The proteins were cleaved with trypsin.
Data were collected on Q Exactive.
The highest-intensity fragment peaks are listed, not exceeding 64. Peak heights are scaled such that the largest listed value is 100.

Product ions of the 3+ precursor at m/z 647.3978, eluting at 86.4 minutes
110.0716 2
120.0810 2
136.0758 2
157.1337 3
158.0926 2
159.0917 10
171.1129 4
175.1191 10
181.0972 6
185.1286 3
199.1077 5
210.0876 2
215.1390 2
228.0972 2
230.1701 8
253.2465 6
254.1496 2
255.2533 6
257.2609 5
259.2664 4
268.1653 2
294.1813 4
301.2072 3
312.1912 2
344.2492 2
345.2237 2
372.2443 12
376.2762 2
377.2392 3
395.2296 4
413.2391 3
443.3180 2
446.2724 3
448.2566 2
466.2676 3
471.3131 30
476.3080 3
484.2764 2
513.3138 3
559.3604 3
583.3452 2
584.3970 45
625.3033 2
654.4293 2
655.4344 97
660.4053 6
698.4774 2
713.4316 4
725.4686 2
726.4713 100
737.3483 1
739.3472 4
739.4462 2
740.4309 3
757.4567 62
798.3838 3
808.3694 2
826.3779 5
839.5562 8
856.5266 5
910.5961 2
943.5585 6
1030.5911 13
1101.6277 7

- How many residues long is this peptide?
  18 residues long.

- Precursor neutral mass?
  1939.172 Da, i.e. (m/z − 1.00728) × 3.

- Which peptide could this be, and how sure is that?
  1) (tmt)-AAVIAAIASSVPTLTAVR (near certain)

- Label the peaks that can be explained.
  157.1337 = internal IA-CO | 158.0926 = y1-NH3 | 171.1129 = internal AV | 175.1191 = y1 | 181.0972 = internal PT-H2O | 185.1286 = internal IA | 199.1077 = internal PT | 215.1390 = internal TL | 230.1701 = whole tag | 294.1813 = internal PTL-H2O | 301.2072 = b1 | 312.1912 = internal PTL | 344.2492 = a2 | 345.2237 = y3 | 372.2443 = b2 | 413.2391 = internal PTLT | 443.3180 = a3 | 446.2724 = y4 | 471.3131 = b3 | 484.2764 = internal PTLTA | 559.3604 = y5 | 583.3452 = internal PTLTAV | 584.3970 = b4 | 655.4344 = b5 | 660.4053 = y6 | 698.4774 = a6 | 726.4713 = b6 | 739.4462 = y7-H2O | 740.4309 = y7-NH3 | 757.4567 = y7 | 839.5562 = b7 | 856.5266 = y8 | 910.5961 = b8 | 943.5585 = y9 | 1030.5911 = y10 | 1101.6277 = y11

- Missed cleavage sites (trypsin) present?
  None were missed.

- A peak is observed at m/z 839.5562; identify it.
  m/z 839.5562 is b7: the first 7 residues (AAVIAAI), charge 1+.